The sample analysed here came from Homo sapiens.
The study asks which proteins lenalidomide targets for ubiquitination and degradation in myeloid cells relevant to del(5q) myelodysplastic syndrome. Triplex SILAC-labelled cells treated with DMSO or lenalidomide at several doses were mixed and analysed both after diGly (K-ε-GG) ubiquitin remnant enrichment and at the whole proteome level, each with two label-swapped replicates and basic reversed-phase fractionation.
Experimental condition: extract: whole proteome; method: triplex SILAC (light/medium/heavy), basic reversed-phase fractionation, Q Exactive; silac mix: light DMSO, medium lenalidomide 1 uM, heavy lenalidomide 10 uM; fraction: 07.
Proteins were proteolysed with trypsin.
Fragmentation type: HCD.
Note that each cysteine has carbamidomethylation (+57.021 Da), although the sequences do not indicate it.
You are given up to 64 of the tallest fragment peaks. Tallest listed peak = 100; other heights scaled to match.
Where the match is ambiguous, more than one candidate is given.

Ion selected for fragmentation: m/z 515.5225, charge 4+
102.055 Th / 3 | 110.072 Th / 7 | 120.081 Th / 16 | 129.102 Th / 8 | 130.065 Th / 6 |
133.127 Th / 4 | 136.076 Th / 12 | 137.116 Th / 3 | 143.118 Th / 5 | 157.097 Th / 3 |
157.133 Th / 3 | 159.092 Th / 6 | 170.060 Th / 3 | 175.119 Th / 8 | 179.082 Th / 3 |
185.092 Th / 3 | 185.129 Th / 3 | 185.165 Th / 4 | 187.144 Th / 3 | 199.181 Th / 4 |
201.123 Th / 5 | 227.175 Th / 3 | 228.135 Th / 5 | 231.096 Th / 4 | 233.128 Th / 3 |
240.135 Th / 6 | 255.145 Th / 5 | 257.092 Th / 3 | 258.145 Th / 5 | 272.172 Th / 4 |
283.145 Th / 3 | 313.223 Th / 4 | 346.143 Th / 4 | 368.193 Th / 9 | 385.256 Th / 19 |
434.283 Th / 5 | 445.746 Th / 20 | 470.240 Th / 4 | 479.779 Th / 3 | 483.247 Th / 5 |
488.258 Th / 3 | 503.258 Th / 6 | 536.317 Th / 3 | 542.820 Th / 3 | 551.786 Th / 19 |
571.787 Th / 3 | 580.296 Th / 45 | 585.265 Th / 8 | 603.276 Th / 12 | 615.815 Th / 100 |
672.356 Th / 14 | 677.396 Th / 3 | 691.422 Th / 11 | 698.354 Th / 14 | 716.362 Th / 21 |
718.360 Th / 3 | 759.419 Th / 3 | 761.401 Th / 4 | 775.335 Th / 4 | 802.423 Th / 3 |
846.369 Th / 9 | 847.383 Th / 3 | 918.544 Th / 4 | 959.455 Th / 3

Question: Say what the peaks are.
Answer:
- 175.119: y1
- 272.172: y2
- 385.256: y3
- 445.746: y7 2+
- 503.258: y8 2+
- 551.786: y9 2+
- 368.193: y9 3+
- 580.296: y10 2+
- 615.815: y11 2+
- 672.356: y12 2+
- 258.145: b2
- 488.258: b4
- 603.276: b5
- 716.362: b6
- 255.145: y2-NH3
- 802.423: y6-NH3
- 571.787: y10-NH3 2+
- 240.135: b2-H2O
- 470.240: b4-H2O
- 585.265: b5-H2O
- 698.354: b6-H2O
- 102.055: a1
- 157.133: int(LA-CO)
- 185.129: int(LA)
- 199.181: int(IL-CO)
- 227.175: int(IL)
- 346.143: int(MVD)
- 136.076: immonium Y

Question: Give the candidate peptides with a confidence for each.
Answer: EKMVDILAGPDAYRDLPR 0.99

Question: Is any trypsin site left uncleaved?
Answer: The count is 2, after K2 and R14.